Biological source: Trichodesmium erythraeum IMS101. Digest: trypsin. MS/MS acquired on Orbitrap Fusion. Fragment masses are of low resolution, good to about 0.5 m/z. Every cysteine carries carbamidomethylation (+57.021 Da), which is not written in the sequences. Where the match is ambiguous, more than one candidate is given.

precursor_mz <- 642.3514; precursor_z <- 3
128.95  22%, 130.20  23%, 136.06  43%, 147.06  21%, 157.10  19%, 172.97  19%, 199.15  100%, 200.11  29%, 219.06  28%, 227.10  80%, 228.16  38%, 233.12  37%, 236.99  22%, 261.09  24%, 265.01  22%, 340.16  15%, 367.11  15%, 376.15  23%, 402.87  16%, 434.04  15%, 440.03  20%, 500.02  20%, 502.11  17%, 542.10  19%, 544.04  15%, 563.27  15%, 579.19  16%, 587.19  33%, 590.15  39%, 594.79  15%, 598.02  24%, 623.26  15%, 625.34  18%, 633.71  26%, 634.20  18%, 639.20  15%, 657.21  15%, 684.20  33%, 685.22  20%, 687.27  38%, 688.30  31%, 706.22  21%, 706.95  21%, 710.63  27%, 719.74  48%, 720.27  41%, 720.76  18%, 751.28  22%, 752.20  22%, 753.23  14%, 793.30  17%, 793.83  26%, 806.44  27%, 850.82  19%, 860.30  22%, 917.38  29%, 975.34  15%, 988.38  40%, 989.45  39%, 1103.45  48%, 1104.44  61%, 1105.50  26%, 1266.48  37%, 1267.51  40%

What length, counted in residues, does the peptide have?
It has 17 residues.

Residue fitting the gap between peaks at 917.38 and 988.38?
A gap of 71.00 fits alanine (A), residue mass 71.04.

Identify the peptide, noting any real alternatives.
#1 LLLFATYDASSRPLTEK	99%

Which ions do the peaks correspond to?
{"147.06": "y1+", "587.19": "y5+", "917.38": "y8+", "988.38": "y9+", "1103.45": "y10+", "1266.48": "y11+", "633.71": "y11++", "684.20": "y12++", "719.74": "y13++", "793.83": "y14++", "227.10": "b2+", "340.16": "b3+", "128.95": "y1-H2O+", "199.15": "a2+", "136.06": "imm(Y)"}

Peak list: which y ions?
y1, y5, y8, y9, y10, y11, y12, y13 and y14.

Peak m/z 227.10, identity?
m/z 227.10 = b2+; the first 2 residues (LL), charge 1+.